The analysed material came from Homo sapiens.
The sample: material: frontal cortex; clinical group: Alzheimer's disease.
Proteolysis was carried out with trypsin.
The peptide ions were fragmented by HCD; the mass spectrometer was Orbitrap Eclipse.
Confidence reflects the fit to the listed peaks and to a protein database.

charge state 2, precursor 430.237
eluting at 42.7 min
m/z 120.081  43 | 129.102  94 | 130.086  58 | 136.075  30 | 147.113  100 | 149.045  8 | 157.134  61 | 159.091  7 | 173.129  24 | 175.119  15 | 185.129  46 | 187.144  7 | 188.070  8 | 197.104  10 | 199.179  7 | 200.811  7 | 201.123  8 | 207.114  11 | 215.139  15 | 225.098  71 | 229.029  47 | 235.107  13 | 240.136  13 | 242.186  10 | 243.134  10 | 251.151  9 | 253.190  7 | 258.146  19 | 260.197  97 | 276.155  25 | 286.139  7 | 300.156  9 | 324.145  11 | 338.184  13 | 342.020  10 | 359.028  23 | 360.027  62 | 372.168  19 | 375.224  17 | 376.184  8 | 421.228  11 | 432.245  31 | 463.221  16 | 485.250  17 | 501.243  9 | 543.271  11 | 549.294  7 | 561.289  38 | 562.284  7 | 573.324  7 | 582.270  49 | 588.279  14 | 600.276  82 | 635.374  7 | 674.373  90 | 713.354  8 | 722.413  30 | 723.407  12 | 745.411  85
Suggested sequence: HSFIDLK
Match confidence: very high, 98%
Modified residues: none | Formula: C40H62N10O11 | Share of listed intensity explained: 48% | Bonds covered: 6 of 6 | Residues whose order the peaks leave open: none
Peaks accounted for: 147.113 y(1), 260.197 y(2), 375.224 y(3), 635.374 y(5), 722.413 y(6), 225.098 b(2), 372.168 b(3), 485.250 b(4), 243.134 b(4)^2, 600.276 b(5), 713.354 b(6), 129.102 y(1)-H2O, 130.086 y(1)-NH3, 242.186 y(2)-H2O, 582.270 b(5)-H2O, 197.104 a(2), 421.228 parent-H2O^2, 376.184 int. FID, 463.221 int. SFID, 120.081 imm(F)
Another precursor seems to contribute: LALEGVEK/2 at m/z 429.75, with 185.129 b(2), 276.155 y(2), 432.245 y(4), 561.289 y(5), 674.373 y(6), 745.411 y(7)